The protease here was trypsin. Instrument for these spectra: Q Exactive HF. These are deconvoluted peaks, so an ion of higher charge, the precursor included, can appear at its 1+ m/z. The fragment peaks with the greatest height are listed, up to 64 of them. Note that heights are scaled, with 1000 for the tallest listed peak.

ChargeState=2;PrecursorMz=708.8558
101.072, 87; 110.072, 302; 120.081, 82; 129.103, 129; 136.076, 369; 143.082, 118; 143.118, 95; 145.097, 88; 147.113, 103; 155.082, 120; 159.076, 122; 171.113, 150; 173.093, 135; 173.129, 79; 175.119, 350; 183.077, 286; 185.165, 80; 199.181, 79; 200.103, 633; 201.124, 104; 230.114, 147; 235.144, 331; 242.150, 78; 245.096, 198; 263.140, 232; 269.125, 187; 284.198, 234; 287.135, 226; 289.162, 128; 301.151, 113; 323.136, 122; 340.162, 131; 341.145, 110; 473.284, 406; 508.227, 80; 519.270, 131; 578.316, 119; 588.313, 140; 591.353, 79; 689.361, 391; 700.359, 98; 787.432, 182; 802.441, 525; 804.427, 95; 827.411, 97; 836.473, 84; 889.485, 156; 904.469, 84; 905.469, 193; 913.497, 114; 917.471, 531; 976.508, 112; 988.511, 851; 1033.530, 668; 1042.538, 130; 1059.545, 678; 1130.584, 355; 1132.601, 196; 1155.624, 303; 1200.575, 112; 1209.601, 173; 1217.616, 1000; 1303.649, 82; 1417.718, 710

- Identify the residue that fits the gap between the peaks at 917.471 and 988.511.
  A gap of 71.040 fits alanine (A), residue mass 71.037.

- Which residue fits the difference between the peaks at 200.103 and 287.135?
  Difference 87.032, in line with serine (S) (residue mass 87.032).

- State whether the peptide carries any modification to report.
  Nope.

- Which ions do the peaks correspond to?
  1217.616: y13, 988.511: y10, 1059.545: y11, 200.103: b2, 917.471: y9, 802.441: y8, 473.284: y5, 689.361: y7, 1130.584: y12, 175.119: y1, 183.077: b2-NH3, 287.135: b3, 269.125: b3-H2O, 171.113: internal LG, 230.114: internal SAA, 588.313: y6, 340.162: b4-H2O, 289.162: y3, 159.076: internal SA, 143.082: internal AA, 301.151: internal SAAA, 341.145: b4-NH3, 143.118: internal LG-CO, 101.072: immonium Q, 242.150: internal ALG

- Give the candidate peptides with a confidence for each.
  AQSAAADLTDALGGR (very strong, 99%)

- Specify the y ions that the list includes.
  y1, y3, y5, y6, y7, y8, y9, y10, y11, y12 and y13.

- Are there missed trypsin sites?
  It has none.

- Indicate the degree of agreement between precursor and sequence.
  Expected m/z 708.8575; deviation -2.4 ppm.

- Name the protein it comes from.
  Xylulose kinase (xylB3, A0ABY3Z861), residues 96 to 110.